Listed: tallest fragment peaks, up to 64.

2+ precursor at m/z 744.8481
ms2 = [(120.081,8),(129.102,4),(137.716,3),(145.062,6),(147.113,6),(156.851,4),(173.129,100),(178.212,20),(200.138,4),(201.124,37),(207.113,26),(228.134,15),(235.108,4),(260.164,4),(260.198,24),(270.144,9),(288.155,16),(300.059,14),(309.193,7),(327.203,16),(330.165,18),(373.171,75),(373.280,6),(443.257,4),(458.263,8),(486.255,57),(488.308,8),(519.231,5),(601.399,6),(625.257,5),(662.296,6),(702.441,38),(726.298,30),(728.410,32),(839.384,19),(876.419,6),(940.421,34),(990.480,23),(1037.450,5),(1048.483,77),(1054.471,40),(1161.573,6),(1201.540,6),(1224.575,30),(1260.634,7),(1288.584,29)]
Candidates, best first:
1) SISFNTLTM[Oxidation]ESDK (confidence 0.99)
PTMs: oxidation on M9; Monoisotopic mass: 1487.6814 Da; Precursor mass error: +0.2 ppm; Share of listed intensity explained: 45%; Bond coverage: 7 of 12; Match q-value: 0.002; Specificity: one end was not made by the enzyme; Residues whose order the peaks leave open: S1-I2, T8-D12
Identified fragments: [(120.081, "immonium F"), (129.102, "y1-H2O"), (147.113, "y1"), (173.129, "a2"), (201.124, "b2"), (260.164, "a3"), (270.144, "b3-H2O"), (288.155, "b3"), (519.231, "y9-NH3++"), (662.296, "y6-CH4SO"), (726.298, "y6"), (839.384, "y7"), (940.421, "y8"), (990.480, "y9-CH4SO"), (1037.450, "y9-NH3"), (1054.471, "y9"), (1201.540, "y10"), (1224.575, "y11-CH4SO"), (1288.584, "y11")]

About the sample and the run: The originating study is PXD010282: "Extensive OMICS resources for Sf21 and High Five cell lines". Organisms in this study: Spodoptera frugiperda and Trichoplusia ni. Recorded for this sample: strain: High Five; material: cells; extract: tryptic peptides, high pH reversed-phase prefractionated; method: MaxQuant Andromeda peak list, HCD FTMS. Cleavage enzyme: trypsin. Note that fragments of known charge are reported as if singly charged.